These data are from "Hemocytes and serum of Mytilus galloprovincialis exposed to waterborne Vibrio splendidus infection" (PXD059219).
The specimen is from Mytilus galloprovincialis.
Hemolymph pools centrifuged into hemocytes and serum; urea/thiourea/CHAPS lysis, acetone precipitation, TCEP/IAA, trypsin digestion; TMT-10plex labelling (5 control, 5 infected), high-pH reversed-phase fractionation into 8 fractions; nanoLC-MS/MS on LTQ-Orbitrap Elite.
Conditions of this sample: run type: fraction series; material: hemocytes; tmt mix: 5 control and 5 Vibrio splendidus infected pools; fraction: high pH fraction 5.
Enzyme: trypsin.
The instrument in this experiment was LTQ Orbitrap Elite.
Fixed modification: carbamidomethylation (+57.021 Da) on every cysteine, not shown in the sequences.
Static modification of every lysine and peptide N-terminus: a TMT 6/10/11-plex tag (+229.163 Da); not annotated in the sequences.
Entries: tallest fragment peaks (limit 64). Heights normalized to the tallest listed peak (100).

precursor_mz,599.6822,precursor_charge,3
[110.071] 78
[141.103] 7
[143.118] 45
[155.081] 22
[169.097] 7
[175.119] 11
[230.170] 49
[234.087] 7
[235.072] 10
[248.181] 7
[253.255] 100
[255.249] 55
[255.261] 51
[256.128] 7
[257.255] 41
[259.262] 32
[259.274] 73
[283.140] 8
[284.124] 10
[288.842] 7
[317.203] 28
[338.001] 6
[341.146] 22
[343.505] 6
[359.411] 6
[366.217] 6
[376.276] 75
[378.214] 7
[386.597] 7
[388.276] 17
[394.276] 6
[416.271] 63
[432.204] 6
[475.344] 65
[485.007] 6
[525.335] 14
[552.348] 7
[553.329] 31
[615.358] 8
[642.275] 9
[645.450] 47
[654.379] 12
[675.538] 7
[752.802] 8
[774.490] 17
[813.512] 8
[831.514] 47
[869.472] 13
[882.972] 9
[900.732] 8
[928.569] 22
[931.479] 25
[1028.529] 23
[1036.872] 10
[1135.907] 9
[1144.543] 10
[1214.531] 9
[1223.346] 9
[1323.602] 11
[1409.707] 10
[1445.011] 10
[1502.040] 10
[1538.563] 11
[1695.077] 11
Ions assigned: y1 +K (376.276) | y2 +V (475.344) | y4 +GI (645.450) | y5 +E (774.490) | y6 +G (831.514) | y7 +P (928.569) | b1 +S (317.203) | b2 +V (416.271) | b3 +H (553.329) | b4 +T (654.379) | b5++ +T (378.214) | b6 +N (869.472) | a2 (388.276) | a3 (525.335) | int. PGE (284.124) | int. PGEG (341.146) | imm. H (110.071) | cleaved tag (230.170)
Best match: SVHTTNPGEGIVK (0.99)
PTMs: only the fixed ones
Elemental formula: C73[13C]8H135N19[15N]2O24
Theoretical neutral mass: 1796.0198 Da
Precursor error: +2.8 ppm